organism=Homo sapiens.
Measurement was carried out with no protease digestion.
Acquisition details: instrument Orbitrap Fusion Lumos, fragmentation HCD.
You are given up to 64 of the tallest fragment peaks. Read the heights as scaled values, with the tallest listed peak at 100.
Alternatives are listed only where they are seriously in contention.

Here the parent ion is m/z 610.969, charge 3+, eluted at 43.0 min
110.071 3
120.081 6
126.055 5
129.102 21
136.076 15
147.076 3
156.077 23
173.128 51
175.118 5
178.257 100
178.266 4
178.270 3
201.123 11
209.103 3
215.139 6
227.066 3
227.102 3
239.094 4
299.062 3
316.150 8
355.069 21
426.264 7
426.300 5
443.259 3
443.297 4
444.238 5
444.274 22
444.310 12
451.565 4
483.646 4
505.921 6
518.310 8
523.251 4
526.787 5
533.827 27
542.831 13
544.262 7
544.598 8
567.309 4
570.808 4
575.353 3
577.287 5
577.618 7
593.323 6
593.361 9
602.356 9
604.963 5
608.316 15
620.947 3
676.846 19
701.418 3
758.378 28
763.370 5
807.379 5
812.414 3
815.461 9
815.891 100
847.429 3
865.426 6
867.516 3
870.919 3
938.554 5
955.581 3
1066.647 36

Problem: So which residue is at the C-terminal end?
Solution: R (arginine).

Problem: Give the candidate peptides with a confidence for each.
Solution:
  TVDYHYSRQYPVFR | secure

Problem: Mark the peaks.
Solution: 175.118 (y1) | 518.310 (y4) | 526.787 (y8^2) | 608.316 (y9^2) | 676.846 (y10^2) | 758.378 (y11^2) | 505.921 (y11^3) | 815.891 (y12^2) | 544.262 (y12^3) | 865.426 (y13^2) | 577.287 (y13^3) | 201.123 (b2) | 316.150 (b3) | 807.379 (y12-17^2) | 173.128 (a2) | 604.963 (parent-18^3) | 110.071 (Imm-H) | 120.081 (Imm-F) | 136.076 (Imm-Y) | 544.598 (y12^3 M+1) | 577.618 (y13^3 M+1)